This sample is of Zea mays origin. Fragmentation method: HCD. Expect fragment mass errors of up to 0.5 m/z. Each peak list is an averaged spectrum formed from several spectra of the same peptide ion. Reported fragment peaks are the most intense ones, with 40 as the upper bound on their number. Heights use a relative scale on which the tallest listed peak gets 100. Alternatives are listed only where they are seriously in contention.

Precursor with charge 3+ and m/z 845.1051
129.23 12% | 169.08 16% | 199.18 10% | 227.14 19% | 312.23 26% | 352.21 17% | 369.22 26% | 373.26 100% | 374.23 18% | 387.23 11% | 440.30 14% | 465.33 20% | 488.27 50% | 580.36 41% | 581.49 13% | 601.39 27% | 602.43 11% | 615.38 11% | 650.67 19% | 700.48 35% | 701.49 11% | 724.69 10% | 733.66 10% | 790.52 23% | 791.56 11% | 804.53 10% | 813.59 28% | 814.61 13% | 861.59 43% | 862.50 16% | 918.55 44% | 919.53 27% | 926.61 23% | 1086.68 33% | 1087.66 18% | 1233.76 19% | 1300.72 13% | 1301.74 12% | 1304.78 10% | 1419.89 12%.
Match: DVHLDPLAGPVDAFC(+57.02)LLVLDPEK (high, 99%)
Modifications: carbamidomethylation on C15
Formula: C115H181N27O35S
Backbone bonds with an ion: 15 of 22
Residues whose order the peaks leave open: D1-H3, P6-L7, A8-G9, P10-V11, P21-K23
Matched peaks:
129.23 12% y1-H2O | 169.08 16% ? | 199.18 10% ? | 227.14 19% ? | 312.23 26% ? | 352.21 17% b3 | 369.22 26% ? | 373.26 100% y3 | 374.23 18% y3 isotope | 387.23 11% ? | 440.30 14% ? | 465.33 20% b4 | 488.27 50% y4 | 580.36 41% b5 | 581.49 13% b5 isotope | 601.39 27% y5 | 602.43 11% y5 isotope | 615.38 11% b12^2 | 650.67 19% ? | 700.48 35% y6 | 701.49 11% y6 isotope | 724.69 10% b14^2 | 733.66 10% ? | 790.52 23% b7 | 791.56 11% b7 isotope | 804.53 10% b15^2 | 813.59 28% y7 | 814.61 13% y7 isotope | 861.59 43% ? | 862.50 16% ? | 918.55 44% b9 | 919.53 27% b9 isotope | 926.61 23% y8 | 1086.68 33% y9 | 1087.66 18% y9 isotope | 1233.76 19% y10 | 1300.72 13% b13 | 1301.74 12% b13 isotope | 1304.78 10% y11 | 1419.89 12% y12.